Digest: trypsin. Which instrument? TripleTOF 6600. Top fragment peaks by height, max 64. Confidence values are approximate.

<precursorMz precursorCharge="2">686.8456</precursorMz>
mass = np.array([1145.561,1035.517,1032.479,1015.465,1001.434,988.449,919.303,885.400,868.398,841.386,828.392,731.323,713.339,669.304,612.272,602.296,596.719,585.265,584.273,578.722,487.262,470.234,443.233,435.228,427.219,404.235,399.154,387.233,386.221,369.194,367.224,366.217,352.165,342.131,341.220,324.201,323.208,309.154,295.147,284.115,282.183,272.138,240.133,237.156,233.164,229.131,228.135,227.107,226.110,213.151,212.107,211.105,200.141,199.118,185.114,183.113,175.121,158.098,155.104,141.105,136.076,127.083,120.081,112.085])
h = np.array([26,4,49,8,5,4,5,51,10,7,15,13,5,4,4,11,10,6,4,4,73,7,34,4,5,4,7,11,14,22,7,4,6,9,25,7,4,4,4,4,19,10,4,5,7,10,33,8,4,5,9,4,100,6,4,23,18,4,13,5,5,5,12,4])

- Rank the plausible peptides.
  NLLFGPEDTPNR - 0.99

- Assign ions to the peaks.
  immonium F 120.081; y1 175.121; a2 200.141; b2-NH3 211.105; b2 228.135; y2-NH3 272.138; b3-H2O 323.208; b3 341.220; internal PED 342.131; y3-NH3 369.194; y3 386.221; internal GPED 399.154; y4-NH3 470.234; y4 487.262; y5-H2O 584.273; y5-NH3 585.265; y5 602.296; y6 731.323; y7 828.392; y8 885.400; y9-NH3 1015.465; y9 1032.479; y10 1145.561

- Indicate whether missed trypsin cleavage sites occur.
  No site was missed.